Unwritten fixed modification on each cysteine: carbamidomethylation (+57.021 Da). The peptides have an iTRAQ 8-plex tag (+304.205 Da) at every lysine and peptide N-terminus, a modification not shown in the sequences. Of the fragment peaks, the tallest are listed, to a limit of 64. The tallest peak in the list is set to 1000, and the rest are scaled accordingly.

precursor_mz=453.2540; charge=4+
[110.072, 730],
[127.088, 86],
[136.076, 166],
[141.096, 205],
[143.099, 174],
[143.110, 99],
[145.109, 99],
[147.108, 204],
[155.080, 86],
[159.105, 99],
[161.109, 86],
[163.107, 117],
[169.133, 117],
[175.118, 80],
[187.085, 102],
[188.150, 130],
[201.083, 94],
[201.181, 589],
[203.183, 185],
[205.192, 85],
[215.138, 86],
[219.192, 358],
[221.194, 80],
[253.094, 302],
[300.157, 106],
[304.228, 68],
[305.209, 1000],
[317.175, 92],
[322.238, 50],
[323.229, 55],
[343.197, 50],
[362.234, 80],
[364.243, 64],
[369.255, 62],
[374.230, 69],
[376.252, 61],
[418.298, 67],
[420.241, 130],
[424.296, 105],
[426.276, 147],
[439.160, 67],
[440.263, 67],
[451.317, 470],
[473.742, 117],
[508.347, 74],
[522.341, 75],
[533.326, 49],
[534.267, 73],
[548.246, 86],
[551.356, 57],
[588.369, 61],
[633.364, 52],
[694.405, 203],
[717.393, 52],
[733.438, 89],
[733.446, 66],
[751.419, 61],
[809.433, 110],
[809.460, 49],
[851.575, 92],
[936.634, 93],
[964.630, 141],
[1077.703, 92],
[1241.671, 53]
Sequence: FVEAIHN[+0.9840]GEGK
Assignment confidence: near certain, 99%
Elemental formula: C67[13C]14H128N20[15N]2O24 | Precursor error: -0.7 ppm | Backbone bonds with an ion: 7 of 10 | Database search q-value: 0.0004 | Measured neutral mass: 1808.987 Da | Residues whose order the peaks leave open: F1-V2, E3-A4, G8-E9
Peak identities: imm(H) = 110.072, internal-VEA = 300.157, internal-HN[+0.9840]GE = 439.160, y1 = 451.317, y6++ = 473.742, y2 = 508.347, b2 = 551.356, y4 = 694.405, b4 = 751.419, y5 = 809.433

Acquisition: Taxonomy: Arachis hypogaea. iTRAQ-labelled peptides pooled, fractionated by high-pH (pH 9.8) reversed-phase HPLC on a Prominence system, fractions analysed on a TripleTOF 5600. Experimental condition: run type: fraction series; material: shell; extract: high-pH reversed-phase peptide fraction; itraq channels: mixed treatment conditions. The protease here was trypsin. The mass spectrometer was TripleTOF 5600.